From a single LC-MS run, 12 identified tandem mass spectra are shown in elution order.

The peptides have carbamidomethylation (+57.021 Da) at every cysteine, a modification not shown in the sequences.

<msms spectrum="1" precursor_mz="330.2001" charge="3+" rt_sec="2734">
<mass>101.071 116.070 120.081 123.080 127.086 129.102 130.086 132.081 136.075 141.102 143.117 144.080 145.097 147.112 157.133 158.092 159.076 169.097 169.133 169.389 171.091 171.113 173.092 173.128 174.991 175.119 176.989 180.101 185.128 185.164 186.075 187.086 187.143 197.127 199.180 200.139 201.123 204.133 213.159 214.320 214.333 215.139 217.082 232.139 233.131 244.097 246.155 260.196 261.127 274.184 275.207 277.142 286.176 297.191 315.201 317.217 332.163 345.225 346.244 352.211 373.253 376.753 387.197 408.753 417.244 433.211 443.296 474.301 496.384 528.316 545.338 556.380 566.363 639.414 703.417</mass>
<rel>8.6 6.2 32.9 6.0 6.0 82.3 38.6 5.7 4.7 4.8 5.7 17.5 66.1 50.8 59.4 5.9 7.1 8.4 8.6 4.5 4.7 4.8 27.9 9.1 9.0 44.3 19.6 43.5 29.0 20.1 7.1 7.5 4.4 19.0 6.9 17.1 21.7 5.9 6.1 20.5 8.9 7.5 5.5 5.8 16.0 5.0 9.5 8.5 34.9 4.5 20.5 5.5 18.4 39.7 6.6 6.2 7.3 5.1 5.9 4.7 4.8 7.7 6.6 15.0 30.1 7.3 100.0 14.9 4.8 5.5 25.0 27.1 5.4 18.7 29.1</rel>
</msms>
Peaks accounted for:
  147.112 y1
  275.207 y2
  346.244 y3
  443.296 y4
  556.380 y5
  703.417 y6
  352.211 y6^2+
  408.753 y7^2+
  173.092 b2
  286.176 b3
  433.211 b4
  129.102 y1-18
  130.086 y1-17
  639.414 y6-64
  376.753 y7-64^2+
  145.097 a2
  297.191 int(PAK)
  332.163 int(ALM[+15.9949])
Likeliest peptide: TALM[+15.9949]IPAKK
Probability correct: 99%
Calculated monoisotopic mass: 987.5787 Da
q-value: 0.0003
Measured neutral mass: 987.578 Da
Order not shown by the fragments: T1-A2

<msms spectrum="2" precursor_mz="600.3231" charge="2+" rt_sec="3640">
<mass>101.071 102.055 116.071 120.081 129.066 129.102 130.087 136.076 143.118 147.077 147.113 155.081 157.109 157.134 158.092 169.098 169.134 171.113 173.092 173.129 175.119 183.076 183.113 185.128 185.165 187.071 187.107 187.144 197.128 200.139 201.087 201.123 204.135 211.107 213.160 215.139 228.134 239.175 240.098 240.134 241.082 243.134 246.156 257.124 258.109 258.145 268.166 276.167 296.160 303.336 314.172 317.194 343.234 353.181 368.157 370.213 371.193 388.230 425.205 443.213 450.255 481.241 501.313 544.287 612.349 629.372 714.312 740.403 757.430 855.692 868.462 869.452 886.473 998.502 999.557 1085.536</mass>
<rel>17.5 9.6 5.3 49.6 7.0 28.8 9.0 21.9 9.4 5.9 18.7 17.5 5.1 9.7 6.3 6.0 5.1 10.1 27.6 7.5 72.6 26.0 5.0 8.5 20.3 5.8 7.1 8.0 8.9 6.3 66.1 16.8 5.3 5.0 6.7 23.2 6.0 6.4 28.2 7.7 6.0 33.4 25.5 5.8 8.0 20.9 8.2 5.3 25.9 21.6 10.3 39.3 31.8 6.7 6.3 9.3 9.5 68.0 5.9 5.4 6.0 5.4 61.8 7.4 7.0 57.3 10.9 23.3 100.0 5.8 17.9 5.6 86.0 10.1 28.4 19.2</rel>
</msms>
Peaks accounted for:
  175.119 y1
  246.156 y2
  317.194 y3
  388.230 y4
  501.313 y5
  629.372 y6
  757.430 y7
  886.473 y8
  999.557 y9
  201.087 b2
  314.172 b3
  443.213 b4
  157.109 y1-18
  158.092 y1-17
  612.349 y6-17
  740.403 y7-17
  868.462 y8-18
  869.452 y8-17
  183.076 b2-18
  296.160 b3-18
  425.205 b4-18
  102.055 a1
  173.092 a2
  157.134 int(AL-28)
  185.128 int(AL)
  215.139 int(LE-28)
  240.098 int(EQ-18)
  243.134 int(LE)
  257.124 int(QQ)
  258.109 int(EQ)
  353.181 int(LEQ-18)
  371.193 int(LEQ)
  101.071 imm Q
Likeliest peptide: EALEQQIAAAR
Probability correct: 99%
Calculated monoisotopic mass: 1198.6306 Da
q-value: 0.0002
Measured neutral mass: 1198.632 Da
Order not shown by the fragments: E1-A2

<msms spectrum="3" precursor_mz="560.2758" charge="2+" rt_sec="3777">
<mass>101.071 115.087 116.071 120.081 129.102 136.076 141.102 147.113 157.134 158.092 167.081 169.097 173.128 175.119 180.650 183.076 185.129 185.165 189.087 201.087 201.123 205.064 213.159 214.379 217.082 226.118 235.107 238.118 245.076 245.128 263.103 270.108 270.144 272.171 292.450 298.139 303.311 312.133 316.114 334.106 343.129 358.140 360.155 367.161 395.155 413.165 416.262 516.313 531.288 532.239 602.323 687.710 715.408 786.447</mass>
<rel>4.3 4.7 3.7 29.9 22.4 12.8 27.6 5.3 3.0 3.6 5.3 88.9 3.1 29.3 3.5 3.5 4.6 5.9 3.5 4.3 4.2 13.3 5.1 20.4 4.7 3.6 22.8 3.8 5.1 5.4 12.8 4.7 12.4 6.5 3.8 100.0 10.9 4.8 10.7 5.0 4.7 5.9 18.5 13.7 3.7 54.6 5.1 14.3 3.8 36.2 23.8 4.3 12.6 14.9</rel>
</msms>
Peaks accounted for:
  175.119 y1
  416.262 y4
  531.288 y5
  602.323 y6
  715.408 y7
  786.447 y8
  205.064 b2
  334.106 b3
  158.092 y1-17
  270.108 b3-64
Likeliest peptide: M[+15.9949]GEAIADALGR
Probability correct: 90%
Calculated monoisotopic mass: 1118.5390 Da
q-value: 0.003
Measured neutral mass: 1118.537 Da
Order not shown by the fragments: M1-G2, A8-G10

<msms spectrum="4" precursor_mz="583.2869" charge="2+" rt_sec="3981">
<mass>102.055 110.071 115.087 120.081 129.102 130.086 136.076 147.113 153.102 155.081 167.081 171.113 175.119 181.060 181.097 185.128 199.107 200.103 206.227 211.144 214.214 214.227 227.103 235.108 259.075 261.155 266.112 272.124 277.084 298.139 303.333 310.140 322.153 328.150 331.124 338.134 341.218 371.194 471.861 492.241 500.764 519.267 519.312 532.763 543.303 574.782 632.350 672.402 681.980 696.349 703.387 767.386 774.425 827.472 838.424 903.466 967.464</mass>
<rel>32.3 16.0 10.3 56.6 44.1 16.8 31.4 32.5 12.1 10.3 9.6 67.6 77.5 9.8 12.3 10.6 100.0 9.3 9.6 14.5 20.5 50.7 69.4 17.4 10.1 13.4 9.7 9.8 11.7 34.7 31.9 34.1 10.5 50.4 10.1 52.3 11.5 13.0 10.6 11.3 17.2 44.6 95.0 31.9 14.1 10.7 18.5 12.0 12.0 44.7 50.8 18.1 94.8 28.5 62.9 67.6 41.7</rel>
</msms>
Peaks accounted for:
  175.119 y1
  322.153 y2
  696.349 y5
  767.386 y6
  838.424 y7
  967.464 y8
  532.763 y9^2+
  199.107 b2
  328.150 b3
  519.267 y4-64
  632.350 y5-64
  703.387 y6-64
  774.425 y7-64
  903.466 y8-64
  500.764 y9-64^2+
  181.097 b2-18
  310.140 b3-18
  171.113 a2
  272.124 int(EAA)
  298.139 int(PEA)
  102.055 imm E
  120.081 imm F
Likeliest peptide: TPEAALNFM[+15.9949]R
Probability correct: 99%
Calculated monoisotopic mass: 1164.5597 Da
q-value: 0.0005
Measured neutral mass: 1164.559 Da
Order not shown by the fragments: L6-F8

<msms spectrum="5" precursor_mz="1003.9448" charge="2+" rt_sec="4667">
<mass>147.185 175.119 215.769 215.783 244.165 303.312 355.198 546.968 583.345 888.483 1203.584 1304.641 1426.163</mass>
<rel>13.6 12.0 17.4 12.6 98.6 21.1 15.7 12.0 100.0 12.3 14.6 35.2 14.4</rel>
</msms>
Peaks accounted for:
  244.165 y2
  583.345 y5
  888.483 y8
  1203.584 y11
  1304.641 y12
  355.198 y3-18
Likeliest peptide: GDASDEQTDAESFAPLEPK
Probability correct: 90%
Calculated monoisotopic mass: 2005.8753 Da
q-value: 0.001
Measured neutral mass: 2005.875 Da
Order not shown by the fragments: G1-Q7, D9-E11, S12-A14, P15-E17, P18-K19

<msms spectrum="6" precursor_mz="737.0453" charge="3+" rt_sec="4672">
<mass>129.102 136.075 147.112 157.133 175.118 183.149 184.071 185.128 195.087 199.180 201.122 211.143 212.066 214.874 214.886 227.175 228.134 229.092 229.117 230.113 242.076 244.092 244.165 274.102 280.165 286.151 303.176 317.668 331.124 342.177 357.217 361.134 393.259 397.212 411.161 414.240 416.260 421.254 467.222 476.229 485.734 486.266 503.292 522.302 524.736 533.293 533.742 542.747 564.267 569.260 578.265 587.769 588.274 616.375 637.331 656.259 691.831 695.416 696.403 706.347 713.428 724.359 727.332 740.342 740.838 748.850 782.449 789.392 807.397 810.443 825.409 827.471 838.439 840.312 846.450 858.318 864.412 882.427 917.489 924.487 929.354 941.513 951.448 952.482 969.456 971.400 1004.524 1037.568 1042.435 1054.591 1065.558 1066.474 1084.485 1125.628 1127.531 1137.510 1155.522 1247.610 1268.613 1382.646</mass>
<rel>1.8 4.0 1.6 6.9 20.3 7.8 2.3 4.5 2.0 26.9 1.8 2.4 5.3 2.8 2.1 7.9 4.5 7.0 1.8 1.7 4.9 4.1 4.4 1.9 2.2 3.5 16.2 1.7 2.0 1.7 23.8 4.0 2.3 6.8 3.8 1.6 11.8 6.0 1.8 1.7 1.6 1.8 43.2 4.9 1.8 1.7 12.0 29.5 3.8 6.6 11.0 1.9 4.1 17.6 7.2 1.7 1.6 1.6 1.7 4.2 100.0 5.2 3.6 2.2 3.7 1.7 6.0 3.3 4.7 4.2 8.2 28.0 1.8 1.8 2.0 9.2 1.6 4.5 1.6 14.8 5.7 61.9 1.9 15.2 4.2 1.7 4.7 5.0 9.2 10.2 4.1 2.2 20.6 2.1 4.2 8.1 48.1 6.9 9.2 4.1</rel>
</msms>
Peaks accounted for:
  175.118 y1
  303.176 y2
  416.260 y3
  503.292 y4
  616.375 y5
  713.428 y6
  357.217 y6^2+
  827.471 y7
  414.240 y7^2+
  941.513 y8
  1054.591 y9
  1125.628 y10
  227.175 b2
  421.254 b4
  522.302 b5
  637.331 b6
  724.359 b7
  825.409 b8
  882.427 b9
  969.456 b10
  1084.485 b11
  542.747 b11^2+
  1155.522 b12
  578.265 b12^2+
  1268.613 b13
  1382.646 b14
  691.831 b14^2+
  748.850 b15^2+
  286.151 y2-17
  486.266 y4-17
  695.416 y6-18
  696.403 y6-17
  810.443 y7-17
  924.487 y8-17
  1037.568 y9-17
  706.347 b7-18
  807.397 b8-18
  864.412 b9-18
  951.448 b10-18
  476.229 b10-18^2+
  1066.474 b11-18
  533.742 b11-18^2+
  1137.510 b12-18
  569.260 b12-18^2+
  740.342 b15-17^2+
  199.180 a2
  393.259 a4
  1127.531 a12
  157.133 int(AI-28)
  183.149 int(PL-28)
  185.128 int(AI)
  195.087 int(GH)
  201.122 int(LS)
  211.143 int(PL)
  228.134 int(IN)
  229.092 int(NN)
  274.102 int(SDA)
  331.124 int(GSDA)
  342.177 int(INN)
  361.134 int(DSTG)
  411.161 int(GHTD)
  740.838 b15-17^2+ 13C
Likeliest peptide: IIGHTDSTGSDAINNPLSLQR
Probability correct: 99%
Calculated monoisotopic mass: 2208.1135 Da
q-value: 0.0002
Measured neutral mass: 2208.114 Da
Order not shown by the fragments: G3-H4
Probably co-isolated: LIDQSAAEIVDTAK, 2+, precursor 737.39. Ions: y1 147.112, y5 533.293, y8 846.450, y9 917.489, y10 1004.524, y12 1247.610

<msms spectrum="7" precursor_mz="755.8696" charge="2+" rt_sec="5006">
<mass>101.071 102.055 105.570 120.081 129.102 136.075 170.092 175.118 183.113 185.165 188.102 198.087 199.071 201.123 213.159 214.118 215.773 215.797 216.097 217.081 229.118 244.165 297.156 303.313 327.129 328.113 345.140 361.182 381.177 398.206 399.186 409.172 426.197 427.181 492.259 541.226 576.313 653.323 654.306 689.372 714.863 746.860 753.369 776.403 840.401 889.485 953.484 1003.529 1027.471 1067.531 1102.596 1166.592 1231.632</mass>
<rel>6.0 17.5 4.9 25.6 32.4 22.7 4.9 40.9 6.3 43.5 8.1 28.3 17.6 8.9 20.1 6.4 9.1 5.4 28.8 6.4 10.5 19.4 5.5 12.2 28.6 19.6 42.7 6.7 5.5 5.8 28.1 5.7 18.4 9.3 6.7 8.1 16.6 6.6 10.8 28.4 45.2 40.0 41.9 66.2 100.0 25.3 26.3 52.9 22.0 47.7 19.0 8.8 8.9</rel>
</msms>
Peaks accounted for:
  175.118 y1
  492.259 y4
  753.369 y7
  840.401 y8
  953.484 y9
  1067.531 y10
  1166.592 y11
  216.097 b2
  345.140 b3
  689.372 y7-64
  776.403 y8-64
  889.485 y9-64
  1003.529 y10-64
  1102.596 y11-64
  1231.632 y12-64
  198.087 b2-18
  199.071 b2-17
  327.129 b3-18
  328.113 b3-17
  426.197 b4-18
  427.181 b4-17
  541.226 b5-17
  653.323 b6-18
  654.306 b6-17
  101.071 a1
  188.102 a2
  746.860 parent-18^2+
  183.113 int(LS-18)
  201.123 int(LS)
  214.118 int(VN)
  217.081 int(SE)
  229.118 int(EV)
  102.055 imm E
  120.081 imm F
Likeliest peptide: QSEVNLSGGFGM[+15.9949]IR
Probability correct: 99%
Calculated monoisotopic mass: 1509.7246 Da
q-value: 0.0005
Measured neutral mass: 1509.725 Da
Order not shown by the fragments: Q1-S2, G8-F10, G11-I13

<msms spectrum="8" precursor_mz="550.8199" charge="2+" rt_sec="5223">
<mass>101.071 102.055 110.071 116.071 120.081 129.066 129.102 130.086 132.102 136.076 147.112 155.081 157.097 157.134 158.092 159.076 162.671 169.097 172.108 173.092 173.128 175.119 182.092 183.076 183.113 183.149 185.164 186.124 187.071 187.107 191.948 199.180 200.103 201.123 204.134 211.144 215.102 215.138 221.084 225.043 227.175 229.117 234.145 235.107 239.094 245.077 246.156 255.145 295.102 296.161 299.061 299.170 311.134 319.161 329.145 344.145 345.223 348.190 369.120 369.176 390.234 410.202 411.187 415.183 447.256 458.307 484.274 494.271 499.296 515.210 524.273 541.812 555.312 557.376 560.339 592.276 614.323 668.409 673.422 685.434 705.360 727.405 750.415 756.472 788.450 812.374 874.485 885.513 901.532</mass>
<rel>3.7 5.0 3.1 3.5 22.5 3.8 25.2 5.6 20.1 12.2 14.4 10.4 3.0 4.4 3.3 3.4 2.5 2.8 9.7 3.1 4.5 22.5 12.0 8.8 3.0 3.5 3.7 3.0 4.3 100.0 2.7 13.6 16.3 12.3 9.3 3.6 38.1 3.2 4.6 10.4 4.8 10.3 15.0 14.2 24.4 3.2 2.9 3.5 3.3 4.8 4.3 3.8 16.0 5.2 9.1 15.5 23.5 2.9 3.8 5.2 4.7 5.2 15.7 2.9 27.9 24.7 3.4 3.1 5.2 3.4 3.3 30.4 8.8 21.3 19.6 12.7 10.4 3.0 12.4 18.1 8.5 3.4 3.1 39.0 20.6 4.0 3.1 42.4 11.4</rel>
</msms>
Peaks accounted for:
  147.112 y1
  234.145 y2
  390.234 y4
  447.256 y5
  560.339 y6
  673.422 y7
  788.450 y8
  901.532 y9
  200.103 b2
  129.102 y1-18
  130.086 y1-17
  182.092 b2-18
  183.076 b2-17
  296.161 b3-17
  410.202 b4-18
  411.187 b4-17
  524.273 b5-17
  750.415 b8-18
  101.071 a1
  172.108 a2
  541.812 parent-18^2+
Likeliest peptide: QALDLLGGVSK
Probability correct: 99%
Calculated monoisotopic mass: 1099.6237 Da
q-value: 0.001
Measured neutral mass: 1099.625 Da
Order not shown by the fragments: Q1-A2, G8-V9

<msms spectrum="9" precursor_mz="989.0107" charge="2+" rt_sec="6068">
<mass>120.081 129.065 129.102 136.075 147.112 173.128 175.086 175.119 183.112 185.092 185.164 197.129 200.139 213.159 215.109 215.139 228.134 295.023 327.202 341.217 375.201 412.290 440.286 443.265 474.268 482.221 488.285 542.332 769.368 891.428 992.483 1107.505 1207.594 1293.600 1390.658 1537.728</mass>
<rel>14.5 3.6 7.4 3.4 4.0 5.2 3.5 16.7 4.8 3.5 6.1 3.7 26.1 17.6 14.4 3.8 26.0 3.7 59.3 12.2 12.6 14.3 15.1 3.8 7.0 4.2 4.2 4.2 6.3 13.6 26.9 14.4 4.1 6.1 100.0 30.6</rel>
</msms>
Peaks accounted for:
  175.119 y1
  891.428 y8
  992.483 y9
  1107.505 y10
  1293.600 y12
  1390.658 y13
  1537.728 y14
  769.368 y14^2+
  213.159 b2
  327.202 b3
  440.286 b4
  185.164 a2
  412.290 a4
  185.092 int(PS)
  200.139 int(LN-28)
  228.134 int(LN)
  341.217 int(LNI)
  375.201 int(NIF)
  488.285 int(LNIF)
  120.081 imm F
Likeliest peptide: VLNIFPSVDTPTCATSVR
Probability correct: 99%
Calculated monoisotopic mass: 1976.0037 Da
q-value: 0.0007
Measured neutral mass: 1976.007 Da
Order not shown by the fragments: V1-L2, S7-V8, P11-V17

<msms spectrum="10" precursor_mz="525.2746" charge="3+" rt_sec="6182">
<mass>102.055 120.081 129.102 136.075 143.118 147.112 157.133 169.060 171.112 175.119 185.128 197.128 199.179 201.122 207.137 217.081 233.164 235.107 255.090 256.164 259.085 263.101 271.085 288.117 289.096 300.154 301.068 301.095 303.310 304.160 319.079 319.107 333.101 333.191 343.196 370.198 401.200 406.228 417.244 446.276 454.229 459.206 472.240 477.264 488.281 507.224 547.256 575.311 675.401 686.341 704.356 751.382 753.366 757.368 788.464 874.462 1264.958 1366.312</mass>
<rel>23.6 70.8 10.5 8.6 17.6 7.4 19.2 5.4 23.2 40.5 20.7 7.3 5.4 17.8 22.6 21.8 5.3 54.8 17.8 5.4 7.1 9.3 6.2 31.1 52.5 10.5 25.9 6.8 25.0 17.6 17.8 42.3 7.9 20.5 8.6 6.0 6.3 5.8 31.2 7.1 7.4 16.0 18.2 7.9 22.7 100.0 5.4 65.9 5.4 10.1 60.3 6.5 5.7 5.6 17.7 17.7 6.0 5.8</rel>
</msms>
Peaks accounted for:
  175.119 y1
  304.160 y2
  417.244 y3
  488.281 y4
  575.311 y5
  704.356 y6
  874.462 y8
  217.081 b2
  288.117 b3
  401.200 b4
  472.240 b5
  757.368 b8
  686.341 y6-18
  454.229 b5-18
  256.164 int(ALA)
  300.154 int(DAL)
  102.055 imm E
Likeliest peptide: TDALAVEGLESALER
Probability correct: 99%
Calculated monoisotopic mass: 1572.7995 Da
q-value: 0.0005
Measured neutral mass: 1572.802 Da
Order not shown by the fragments: T1-D2, V6-E7

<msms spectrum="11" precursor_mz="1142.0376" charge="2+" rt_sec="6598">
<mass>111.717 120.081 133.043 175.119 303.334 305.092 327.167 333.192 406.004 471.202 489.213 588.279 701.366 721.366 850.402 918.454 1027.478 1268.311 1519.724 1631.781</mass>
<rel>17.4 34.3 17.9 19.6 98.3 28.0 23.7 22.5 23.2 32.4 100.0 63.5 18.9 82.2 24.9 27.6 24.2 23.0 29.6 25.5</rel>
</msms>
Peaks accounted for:
  333.192 y2
  721.366 y5
  850.402 y6
  305.092 b3
  489.213 b5
  588.279 b6
  701.366 b7
  471.202 b5-18
  133.043 imm C(cam)
Likeliest peptide: SGCLAVIEEVM[+15.9949]LDEPQYWK
Probability correct: 90%
Calculated monoisotopic mass: 2282.0599 Da
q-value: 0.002
Measured neutral mass: 2282.061 Da
Order not shown by the fragments: S1-C3, L4-A5, E8-D13, P15-Y17, W18-K19

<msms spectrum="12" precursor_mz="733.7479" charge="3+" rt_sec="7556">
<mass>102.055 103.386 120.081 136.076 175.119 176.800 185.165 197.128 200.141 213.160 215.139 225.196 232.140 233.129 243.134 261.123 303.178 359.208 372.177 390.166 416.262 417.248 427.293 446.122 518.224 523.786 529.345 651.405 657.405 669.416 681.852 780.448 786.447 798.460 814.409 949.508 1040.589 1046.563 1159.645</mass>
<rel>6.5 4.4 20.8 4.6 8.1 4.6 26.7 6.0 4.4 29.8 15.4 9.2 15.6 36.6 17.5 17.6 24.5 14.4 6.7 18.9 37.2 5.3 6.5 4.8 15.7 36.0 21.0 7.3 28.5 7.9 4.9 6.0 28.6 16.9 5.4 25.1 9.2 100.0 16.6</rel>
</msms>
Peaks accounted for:
  175.119 y1
  232.140 y2
  303.178 y3
  416.262 y4
  529.345 y5
  657.405 y6
  786.447 y7
  949.508 y8
  1046.563 y9
  523.786 y9^2+
  1159.645 y10
  213.160 b2
  427.293 b4
  669.416 b6
  798.460 b7
  1040.589 b9
  651.405 b6-18
  780.448 b7-18
  185.165 a2
  197.128 int(LT-18)
  215.139 int(LT)
  233.129 int(PY-28)
  243.134 int(LE)
  261.123 int(PY)
  372.177 int(LEE)
  390.166 int(PYE)
  518.224 int(PYEQ)
  102.055 imm E
  136.076 imm Y
Likeliest peptide: VLLTLEELELPYEQILAGR
Probability correct: 99%
Calculated monoisotopic mass: 2198.2198 Da
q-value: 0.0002
Measured neutral mass: 2198.222 Da
Order not shown by the fragments: V1-L2, L3-T4, L5-E6, L8-E9

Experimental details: Protease: trypsin. The mass spectrometer used for acquisition was Q Exactive HF.